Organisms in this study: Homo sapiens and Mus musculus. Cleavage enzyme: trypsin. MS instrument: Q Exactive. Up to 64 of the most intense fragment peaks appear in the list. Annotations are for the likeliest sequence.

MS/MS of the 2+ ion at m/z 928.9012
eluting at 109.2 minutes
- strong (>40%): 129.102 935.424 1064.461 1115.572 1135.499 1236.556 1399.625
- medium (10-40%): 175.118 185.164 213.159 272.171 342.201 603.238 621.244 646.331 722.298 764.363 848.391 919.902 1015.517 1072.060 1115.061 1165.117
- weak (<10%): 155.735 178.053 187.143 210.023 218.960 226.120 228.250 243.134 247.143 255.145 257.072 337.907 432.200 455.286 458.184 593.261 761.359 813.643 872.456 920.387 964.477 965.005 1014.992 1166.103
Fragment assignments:
- y1, 175.12
- y2-NH3, 255.15
- y2, 272.17
- y3, 432.20
- b3, 458.18
- b4-H2O, 603.24
- b4, 621.24
- y5, 646.33
- b5, 722.30
- y6, 761.36
- y13++, 764.36
- y7, 848.39
- prec-H2O++, 919.90
- prec-NH3++, 920.39
- y8, 935.42
- y9, 1064.46
- y10, 1135.50
- y11, 1236.56
- y12, 1399.63
Call: C[+39.9949]WKYTAESSDTLC[+57.0215]PR
Est. probability: 0.75
Next best: -
Precursor neutral mass: 1855.788 Da